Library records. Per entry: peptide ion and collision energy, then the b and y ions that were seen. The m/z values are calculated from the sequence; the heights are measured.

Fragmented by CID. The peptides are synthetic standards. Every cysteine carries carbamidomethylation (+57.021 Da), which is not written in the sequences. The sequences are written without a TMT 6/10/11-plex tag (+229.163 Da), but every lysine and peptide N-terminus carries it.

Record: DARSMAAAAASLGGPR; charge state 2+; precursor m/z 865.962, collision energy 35
345.20 1 b1
572.34 2 b3
616.82 1 b11^2+
658.35 1 y14^2+
673.36 1 b12^2+
693.87 100 y15^2+
701.87 3 b13^2+
728.40 1 y8
730.38 2 b14^2+
778.91 1 b15^2+
799.44 1 y9
870.48 1 y10
941.52 1 y11
1072.56 1 y12
1159.59 4 y13
1556.81 1 b15

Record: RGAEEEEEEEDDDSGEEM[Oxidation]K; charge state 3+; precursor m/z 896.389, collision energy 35
376.28 7 y1
386.27 7 b1
451.23 7 b6^2+
515.75 15 b7^2+
523.31 11 y2
580.28 15 b8^2+
643.37 4 b4
644.80 26 b9^2+
652.35 15 y3
709.32 30 b10^2+
766.83 59 b11^2+
781.40 4 y4
824.34 100 b12^2+
838.42 15 y5
881.86 63 b13^2+
925.45 56 y6
953.88 11 b15^2+
1018.41 37 b16^2+
1022.90 4 y15^2+
1030.50 4 b7
1040.48 26 y7
1082.93 33 b17^2+
1155.50 22 y8
1156.45 19 b18^2+
1159.54 4 b8
1270.53 7 y9
1288.59 4 b9
1399.57 7 y10
1528.62 4 y11

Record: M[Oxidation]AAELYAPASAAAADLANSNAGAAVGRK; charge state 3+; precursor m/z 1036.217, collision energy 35
589.40 17 y3
648.32 17 b4
729.42 100 y13^2+
761.41 33 b5
887.56 17 y7
924.47 33 b6
972.53 50 y19^2+
995.51 83 b7
1056.57 67 y21^2+
1092.56 83 b8
1173.62 83 y23^2+
1230.16 33 y24^2+
1273.72 33 y11
1294.69 17 y25^2+
1330.20 17 y26^2+
1344.75 33 y12
1365.72 50 y27^2+
1457.84 17 y13
1572.87 17 y14
1649.80 17 b15

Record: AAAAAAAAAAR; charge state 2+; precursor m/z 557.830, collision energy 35
175.12 15 y1
230.14 43 y5^2+
246.16 2 y2
301.21 37 b1
317.19 4 y3
336.69 1 y8^2+
372.24 34 b2
388.23 7 y4
407.73 2 y10^2+
443.28 37 b3
459.27 12 y5
514.32 100 b4
530.30 31 y6
585.36 32 b5
601.34 27 y7
656.39 35 b6
672.38 35 y8
727.43 30 b7
743.42 43 y9
798.47 29 b8
814.45 61 y10
869.50 29 b9
940.54 19 b10

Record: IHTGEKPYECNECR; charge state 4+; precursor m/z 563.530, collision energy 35
175.12 2 y1
240.66 10 b2^2+
289.62 3 y4^2+
291.18 13 b3^2+
319.69 8 b4^2+
335.15 43 y2
343.25 15 b1
369.64 98 y5^2+
375.57 100 b6^3+
384.22 22 b5^2+
407.92 13 b7^3+
434.16 2 y6^2+
462.27 30 b8^3+
464.19 15 y3
480.31 42 b2
495.57 10 y9^3+
505.29 72 b9^3+
515.69 5 y7^2+
538.58 3 y10^3+
578.24 27 y4
581.36 3 b3
591.27 37 y12^3+
596.64 13 b11^3+
611.37 2 b7^2+
638.38 2 b4
639.66 52 b12^3+
692.90 30 b8^2+
738.27 53 y5
742.84 33 y9^2+
757.42 18 b9^2+
767.42 12 b5
807.37 17 y10^2+
835.88 13 y11^2+
837.44 3 b10^2+
867.31 37 y6
886.40 13 y12^2+
1030.37 12 y7
1127.42 25 y8

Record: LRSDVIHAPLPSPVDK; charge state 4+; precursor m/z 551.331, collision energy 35
344.22 66 y4^2+
351.21 5 b4^2+
376.28 11 y1
387.73 2 y5^2+
406.91 5 b9^3+
436.26 55 y6^2+
444.60 44 b10^3+
457.29 1 b6^2+
468.28 2 y11^3+
476.96 6 b11^3+
491.30 39 y2
492.80 9 y7^2+
501.30 2 y12^3+
505.97 55 b12^3+
525.82 6 b7^2+
538.32 8 b13^3+
539.65 4 y13^3+
541.33 7 y8^2+
561.34 23 b8^2+
571.34 21 b14^3+
576.84 3 y9^2+
590.37 14 y3
609.86 17 b9^2+
620.69 2 y15^3+
666.40 100 b10^2+
687.42 25 y4
751.45 1 y12^2+
758.45 68 b12^2+
774.46 6 y5
871.51 6 y6

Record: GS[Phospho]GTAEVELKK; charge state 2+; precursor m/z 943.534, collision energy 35
287.19 3 b1
376.28 83 y1
454.19 12 b2
511.21 2 b3
537.87 4 y5^2+
602.39 6 y6^2+
612.26 4 b4
637.91 5 y7^2+
683.30 9 b5
688.43 2 y8^2+
716.94 26 y9^2+
733.53 30 y2
755.90 68 b10^2+
800.44 9 y10^2+
812.34 20 b6
846.62 89 y3
911.41 100 b7
975.66 28 y4
1040.45 17 b8
1074.73 44 y5
1153.53 9 b9
1203.77 14 y6
1274.81 23 y7
1375.86 6 y8
1432.88 59 y9
1510.79 17 b10

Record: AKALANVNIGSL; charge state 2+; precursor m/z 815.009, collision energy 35
503.28 2 y5
514.34 13 b6^2+
563.87 21 b7^2+
620.89 100 b8^2+
658.47 2 b2
677.43 66 b9^2+
705.95 37 b10^2+
729.50 3 b3
749.46 36 b11^2+
842.59 5 b4
913.62 6 b5
1027.67 7 b6
1126.73 12 b7
1240.78 6 b8

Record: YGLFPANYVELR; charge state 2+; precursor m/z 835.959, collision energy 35
288.20 23 y2
393.23 18 b1
417.25 1 y3
450.26 27 b2
516.31 2 y4
563.34 62 b3
639.85 1 y11^2+
679.38 7 y5
710.41 91 b4
793.42 8 y6
807.46 3 b5
864.46 4 y7
878.50 8 b6
961.51 100 y8
992.54 14 b7
1108.58 51 y9
1155.60 11 b8
1221.66 10 y10
1254.67 11 b9
1278.68 41 y11
1383.71 44 b10
1496.80 12 b11

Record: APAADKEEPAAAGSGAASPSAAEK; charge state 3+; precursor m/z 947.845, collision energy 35
301.21 12 b1
376.28 17 y1
398.26 1 b2
416.24 3 y6^2+
459.76 2 y7^2+
469.30 3 b3
505.32 10 y2
506.81 4 b6^2+
540.33 4 b4
559.31 1 y10^2+
571.33 11 b7^2+
576.36 12 y3
602.82 2 y11^2+
631.33 1 y12^2+
635.86 55 b8^2+
647.39 9 y4
655.36 40 b5
666.85 1 y13^2+
684.38 9 b9^2+
702.37 1 y14^2+
719.90 36 b10^2+
734.42 11 y5
755.42 53 b11^2+
786.41 6 y16^2+
790.94 52 b12^2+
819.45 25 b13^2+
831.48 100 y6
862.96 28 b14^2+
891.48 35 b15^2+
915.46 21 y18^2+
918.51 56 y7
926.99 46 b16^2+
962.51 45 b17^2+
989.55 33 y8
1006.03 76 b18^2+
1012.62 2 b6
1054.55 5 b19^2+
1060.58 11 y9
1094.09 56 y19^2+
1098.07 3 b20^2+
1117.61 20 y10
1133.59 6 b21^2+
1141.66 12 b7
1151.60 6 y20^2+
1169.11 7 b22^2+
1187.12 3 y21^2+
1204.64 10 y11
1222.64 3 y22^2+
1233.63 11 b23^2+
1261.66 26 y12
1270.70 45 b8
1332.70 15 y13
1367.76 1 b9
1403.73 6 y14
1438.79 3 b10
1474.77 1 y15
1509.83 3 b11
1571.82 13 y16
1580.87 3 b12
1637.89 1 b13
1700.87 2 y17
1924.02 1 b17

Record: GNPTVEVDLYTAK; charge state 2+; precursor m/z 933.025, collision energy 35
287.19 4 b1
376.28 45 y1
401.23 39 b2
447.31 18 y2
498.29 4 b3
519.81 1 y7^2+
548.36 35 y3
599.34 24 b4
633.86 2 y9^2+
684.38 3 y10^2+
698.40 31 b5
711.42 29 y4
732.91 3 y11^2+
789.93 3 y12^2+
824.51 100 y5
827.45 61 b6
926.51 4 b7
939.53 15 y6
1038.60 32 y7
1041.54 89 b8
1154.63 28 b9
1167.65 48 y8
1266.71 10 y9
1317.69 28 b10
1367.76 6 y10
1418.74 8 b11
1464.81 55 y11
1489.77 17 b12
1578.86 5 y12